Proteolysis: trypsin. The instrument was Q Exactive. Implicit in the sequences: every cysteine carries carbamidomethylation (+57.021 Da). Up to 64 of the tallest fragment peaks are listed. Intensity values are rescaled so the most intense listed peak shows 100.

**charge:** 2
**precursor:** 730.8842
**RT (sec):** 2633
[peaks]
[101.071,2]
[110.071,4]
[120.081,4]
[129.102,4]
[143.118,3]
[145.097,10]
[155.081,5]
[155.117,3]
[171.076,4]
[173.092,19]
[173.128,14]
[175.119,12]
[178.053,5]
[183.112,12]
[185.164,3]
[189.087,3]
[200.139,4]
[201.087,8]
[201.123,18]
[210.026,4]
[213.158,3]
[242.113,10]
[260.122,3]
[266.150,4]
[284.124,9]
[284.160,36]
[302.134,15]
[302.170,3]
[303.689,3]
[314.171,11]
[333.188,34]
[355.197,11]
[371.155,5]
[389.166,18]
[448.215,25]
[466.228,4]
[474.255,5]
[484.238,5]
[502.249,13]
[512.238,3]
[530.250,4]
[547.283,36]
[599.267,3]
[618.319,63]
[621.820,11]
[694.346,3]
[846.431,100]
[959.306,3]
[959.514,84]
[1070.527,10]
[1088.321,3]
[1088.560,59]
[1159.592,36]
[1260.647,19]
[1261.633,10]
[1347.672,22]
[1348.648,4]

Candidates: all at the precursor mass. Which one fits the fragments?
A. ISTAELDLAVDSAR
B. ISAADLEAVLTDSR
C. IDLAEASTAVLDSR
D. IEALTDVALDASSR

ISTAELDLAVDSAR (A). The b and y ions that match come to 14 for A, 4 for B, 2 for C and 3 for D.

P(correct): 99%
Peak assignments: 175.119 y1, 333.188 y3, 448.215 y4, 547.283 y5, 618.319 y6, 846.431 y8, 959.514 y9, 1088.560 y10, 1159.592 y11, 1260.647 y12, 1347.672 y13, 201.123 b2, 302.170 b3, 502.249 b5, 530.250 y5-NH3, 621.820 y12-H2O^2, 183.112 b2-H2O, 284.160 b3-H2O, 355.197 b4-H2O, 484.238 b5-H2O, 173.128 a2, 474.255 a5, 145.097 int TA-CO, 155.081 int TA-H2O, 171.076 int ST-H2O, 173.092 int TA, 189.087 int ST, 201.087 int AE, 242.113 int STA-H2O, 260.122 int STA, 284.124 int TAE-H2O, 302.134 int TAE, 314.171 int AEL, 389.166 int STAE